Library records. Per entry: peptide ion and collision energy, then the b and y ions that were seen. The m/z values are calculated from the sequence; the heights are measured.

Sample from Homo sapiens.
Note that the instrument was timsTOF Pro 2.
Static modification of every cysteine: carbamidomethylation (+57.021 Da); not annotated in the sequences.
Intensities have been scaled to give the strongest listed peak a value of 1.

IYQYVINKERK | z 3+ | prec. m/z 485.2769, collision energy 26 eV
* 277.155(0.077) [b2]
* 303.214(0.080) [y2]
* 337.701(0.101) [y5^2+]
* 394.243(0.150) [y6^2+]
* 405.213(0.079) [b3]
* 432.257(0.106) [y3]
* 443.777(0.191) [y7^2+]
* 525.309(0.464) [y8^2+]
* 560.352(0.147) [y4]
* 568.277(0.081) [b4]
* 589.338(1.000) [y9^2+]
* 654.359(0.072) [b10^2+]
* 667.345(0.041) [b5]
* 670.870(0.897) [y10^2+]
* 674.394(0.335) [y5]
* 787.478(0.543) [y6]
* 886.547(0.299) [y7]
* 1049.610(0.298) [y8]
* 1177.669(0.035) [y9]

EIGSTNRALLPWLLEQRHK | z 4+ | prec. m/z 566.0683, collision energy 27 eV
* 440.273(0.522) [y3]
* 462.275(0.815) [y7^2+]
* 555.314(1.000) [y8^2+]
* 568.331(0.688) [y4]
* 603.841(0.057) [y9^2+]
* 660.383(0.828) [y10^2+]
* 697.374(0.873) [y5]
* 716.925(0.599) [y11^2+]
* 810.458(0.650) [y6]
* 923.542(0.427) [y7]

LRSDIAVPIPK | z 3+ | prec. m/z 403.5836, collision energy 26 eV
* 244.166(0.587) [y2]
* 454.302(0.435) [y4]
* 472.251(0.496) [b4]
* 553.371(0.300) [y5]
* 585.336(0.496) [b5]
* 624.408(0.404) [y6]
* 656.373(1.000) [b6]
* 755.441(0.448) [b7]

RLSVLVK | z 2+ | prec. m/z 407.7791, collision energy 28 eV
* 246.181(0.186) [y2]
* 357.224(0.215) [b3]
* 456.293(1.000) [b4]
* 545.366(0.186) [y5]
* 569.377(0.839) [b5]
* 668.445(0.323) [b6]

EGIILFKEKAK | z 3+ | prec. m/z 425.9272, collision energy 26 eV
* 346.245(0.908) [y3]
* 375.729(0.950) [y6^2+]
* 432.271(1.000) [y7^2+]
* 475.287(0.773) [y4]
* 488.813(0.756) [y8^2+]
* 573.866(1.000) [y10^2+]
* 603.382(0.866) [y5]
* 750.451(0.302) [y6]
* 863.535(0.664) [y7]

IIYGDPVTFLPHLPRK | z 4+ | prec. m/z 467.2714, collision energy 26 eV
* 374.235(0.611) [y6^2+]
* 400.267(0.678) [y3]
* 430.777(1.000) [y7^2+]
* 504.311(0.510) [y8^2+]
* 554.835(0.638) [y9^2+]
* 562.287(0.423) [b5]
* 650.410(0.591) [y5]
* 652.896(0.919) [y11^2+]
* 659.340(0.335) [b6]
* 677.364(0.812) [b12^2+]
* 747.462(0.618) [y6]
* 860.547(0.356) [y7]
* 1007.615(0.778) [y8]
* 1108.663(0.403) [y9]
* 1207.731(0.349) [y10]

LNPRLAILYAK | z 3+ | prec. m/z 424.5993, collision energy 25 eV
* 381.213(0.168) [y3]
* 396.255(0.152) [y7^2+]
* 474.305(0.219) [y8^2+]
* 494.297(0.213) [y4]
* 522.832(1.000) [y9^2+]
* 579.853(0.434) [y10^2+]
* 607.381(0.091) [y5]
* 665.409(0.173) [b6]
* 678.419(0.162) [y6]
* 778.493(0.103) [b7]
* 791.503(0.046) [y7]

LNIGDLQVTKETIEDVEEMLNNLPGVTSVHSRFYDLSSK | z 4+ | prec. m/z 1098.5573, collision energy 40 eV
* 434.261(0.390) [y4]
* 513.267(0.356) [b5]
* 606.335(0.835) [b11^2+]
* 656.859(0.808) [b12^2+]
* 763.884(0.603) [y13^2+]
* 777.922(0.479) [b14^2+]
* 835.436(0.665) [b15^2+]
* 853.478(0.356) [b8]
* 884.970(0.808) [b16^2+]
* 890.455(0.671) [y16^2+]
* 946.997(0.596) [y17^2+]
* 1004.018(0.596) [y18^2+]
* 1014.013(0.493) [b18^2+]
* 1061.040(0.719) [y19^2+]
* 1079.533(0.685) [b19^2+]
* 1117.582(0.678) [y20^2+]
* 1136.075(0.445) [b20^2+]
* 1183.102(0.616) [y21^2+]
* 1247.623(1.000) [y22^2+]
* 1306.660(0.205) [b23^2+]
* 1312.145(0.493) [y23^2+]
* 1425.795(0.336) [b13]
* 1554.837(0.377) [b14]

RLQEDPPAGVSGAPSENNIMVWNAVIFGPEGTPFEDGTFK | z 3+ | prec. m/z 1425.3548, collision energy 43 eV
* 642.321(0.726) [b5]
* 1082.029(1.000) [b21^2+]
* 1098.510(0.644) [y10]
* 1267.608(0.452) [b24^2+]
* 1278.644(0.445) [b13]
* 1324.606(0.240) [y12]
* 1381.627(0.425) [y13]
* 1475.729(0.548) [b28^2+]

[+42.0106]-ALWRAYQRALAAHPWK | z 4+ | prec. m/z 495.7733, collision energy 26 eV
* 430.245(0.541) [y3]
* 567.304(0.541) [y4]
* 671.873(0.680) [b11^2+]
* 707.391(1.000) [b12^2+]
* 775.921(0.576) [b13^2+]

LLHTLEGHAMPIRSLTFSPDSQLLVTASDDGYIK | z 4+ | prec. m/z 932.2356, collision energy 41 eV
* 260.197(0.353) [y2]
* 434.706(0.587) [y8^2+]
* 480.282(0.455) [y4]
* 486.767(0.641) [b9^2+]
* 534.764(0.527) [y10^2+]
* 552.287(0.611) [b10^2+]
* 578.366(0.365) [b5]
* 591.306(0.958) [y11^2+]
* 595.309(0.461) [y5]
* 710.336(0.563) [y6]
* 797.368(0.431) [y7]
* 868.405(0.539) [y8]
* 885.988(0.317) [b16^2+]
* 969.452(1.000) [y9]
* 1003.038(0.126) [b18^2+]
* 1068.521(0.365) [y10]
* 1109.078(0.539) [b20^2+]
* 1152.594(0.521) [b21^2+]
* 1181.605(0.527) [y11]
* 1216.623(0.431) [b22^2+]
* 1273.165(0.599) [b23^2+]
* 1294.689(0.234) [y12]
* 1312.184(0.688) [y24^2+]
* 1313.703(0.329) [b12]
* 1329.707(0.539) [b24^2+]